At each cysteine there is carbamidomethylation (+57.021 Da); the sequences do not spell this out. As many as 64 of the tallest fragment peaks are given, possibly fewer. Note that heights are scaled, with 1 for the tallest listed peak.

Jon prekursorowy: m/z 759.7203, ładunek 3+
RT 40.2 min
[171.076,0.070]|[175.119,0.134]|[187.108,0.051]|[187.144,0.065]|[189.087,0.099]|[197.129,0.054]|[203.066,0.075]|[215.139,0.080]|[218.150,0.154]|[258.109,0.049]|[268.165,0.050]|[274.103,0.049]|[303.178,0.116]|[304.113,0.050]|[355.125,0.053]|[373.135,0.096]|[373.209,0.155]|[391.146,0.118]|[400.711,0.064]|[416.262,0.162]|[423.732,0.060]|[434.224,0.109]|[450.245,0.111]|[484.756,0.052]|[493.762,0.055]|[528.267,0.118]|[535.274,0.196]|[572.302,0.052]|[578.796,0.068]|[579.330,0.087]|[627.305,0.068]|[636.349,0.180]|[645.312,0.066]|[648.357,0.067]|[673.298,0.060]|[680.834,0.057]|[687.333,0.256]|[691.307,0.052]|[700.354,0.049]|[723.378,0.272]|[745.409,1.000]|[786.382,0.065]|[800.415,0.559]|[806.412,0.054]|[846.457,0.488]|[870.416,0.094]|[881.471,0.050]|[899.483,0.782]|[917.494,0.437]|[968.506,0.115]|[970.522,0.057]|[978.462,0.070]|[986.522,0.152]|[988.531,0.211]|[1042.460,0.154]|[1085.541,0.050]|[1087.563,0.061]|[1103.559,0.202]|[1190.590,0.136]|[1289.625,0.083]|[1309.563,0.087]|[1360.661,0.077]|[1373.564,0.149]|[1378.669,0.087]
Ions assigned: 171.076 int. ST-H2O, 187.108 int. VS, 187.144 int. LT-CO, 189.087 int. ST, 197.129 int. LT-H2O, 203.066 int. SN[+0.9840], 215.139 int. LT, 218.150 y2, 258.109 int. N[+0.9840]AA, 274.103 int. SN[+0.9840]A, 304.113 int. TSN[+0.9840], 373.209 y7++, 391.146 int. STSN[+0.9840], 400.711 b8++, 423.732 y8++, 434.224 y4, 450.245 b9++, 484.756 b10-H2O++, 493.762 b10++, 528.267 int. PLTTD, 535.274 y5, 572.302 b6, 578.796 b12-H2O++, 645.312 b13++, 648.357 y6, 680.834 b14++, 687.333 b7, 745.409 y7, 800.415 b8, 846.457 y8, 881.471 b9-H2O, 899.483 b9, 917.494 y9, 968.506 b10-H2O, 970.522 y10-H2O, 986.522 b10, 988.531 y10, 1085.541 y11-H2O, 1087.563 b11, 1103.559 y11, 1190.590 y12, 1289.625 b13, 1360.661 b14, 1378.669 y14
Top hit: KADGSLDLVSTSN[+0.9840]AATPLTTDAK, confident, 99%
Explained intensity: 77%
Cleavages seen: 15 of 22
Source protein: Superoxide dismutase (sodA, Q0KE13)
Stretches of unproven order: K1-L6, T20-D21, A22-K23

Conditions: Sample species: Cupriavidus necator H16. Sample details: strain: H16 (DSM 428); genome: GCA_000009285.2; material: whole cells; setting: chemostat steady state; medium: minimal medium, ammonium limitation (fructose carbon source); dilution rate: 0.25 per hour. The sample was digested using trypsin. Instrument: Q Exactive HF (fragmentation by HCD).